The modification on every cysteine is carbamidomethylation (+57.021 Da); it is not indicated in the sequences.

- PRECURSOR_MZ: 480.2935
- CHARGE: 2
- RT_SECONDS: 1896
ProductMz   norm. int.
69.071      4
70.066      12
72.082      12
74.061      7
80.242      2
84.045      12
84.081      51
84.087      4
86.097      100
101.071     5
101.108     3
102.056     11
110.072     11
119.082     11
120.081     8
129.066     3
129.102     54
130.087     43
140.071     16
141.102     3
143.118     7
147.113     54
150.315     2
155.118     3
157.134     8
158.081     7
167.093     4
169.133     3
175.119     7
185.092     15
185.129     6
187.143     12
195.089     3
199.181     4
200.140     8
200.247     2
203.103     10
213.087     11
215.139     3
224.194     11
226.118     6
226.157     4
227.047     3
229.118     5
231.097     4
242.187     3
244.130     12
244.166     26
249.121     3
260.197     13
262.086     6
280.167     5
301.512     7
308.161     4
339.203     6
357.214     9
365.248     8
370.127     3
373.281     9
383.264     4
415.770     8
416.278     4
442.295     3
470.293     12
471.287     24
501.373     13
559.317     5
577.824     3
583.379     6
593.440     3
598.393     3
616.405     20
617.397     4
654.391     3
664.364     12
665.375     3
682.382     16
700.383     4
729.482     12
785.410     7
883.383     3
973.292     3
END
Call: ETIDKLIK (confident, 99%)
Mods: none
Chemical formula: C43H78N10O14
Theoretical neutral mass: 958.5699 Da
Mass error: +2.7 ppm
Bond coverage: 7 of 7
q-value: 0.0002
Species: Streptomyces peucetius
Observed mass: 958.572 Da
Assigned peaks: T immonium at 74.06, E-H2O immonium at 84.05, K-NH3 immonium at 84.08, L/I immonium at 86.10, K immonium at 101.11, a1 at 102.06, y1-H2O at 129.10, y1-NH3 at 130.09, y1 at 147.11, int(TI-CO) at 187.14, a2 at 203.10, b2-H2O at 213.09, int(TI) at 215.14, int(ID) at 229.12, b2 at 231.10, y2-H2O at 242.19, int(DK) at 244.13, y2 at 260.20, int(IDK) at 357.21, y6 2+ at 365.25, y3 at 373.28, y7 2+ at 415.77, int(IDKL) at 470.29, prec-H2O 2+ at 471.29, y4 at 501.37, y5-H2O at 598.39, y5 at 616.41, b6-H2O at 682.38, b6 at 700.38, y6 at 729.48

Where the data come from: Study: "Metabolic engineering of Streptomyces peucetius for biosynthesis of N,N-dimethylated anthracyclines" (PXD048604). The sample was sourced from Streptomyces peucetius subsp. caesius. Protease used: trypsin. Acquisition: HCD on Q Exactive HF.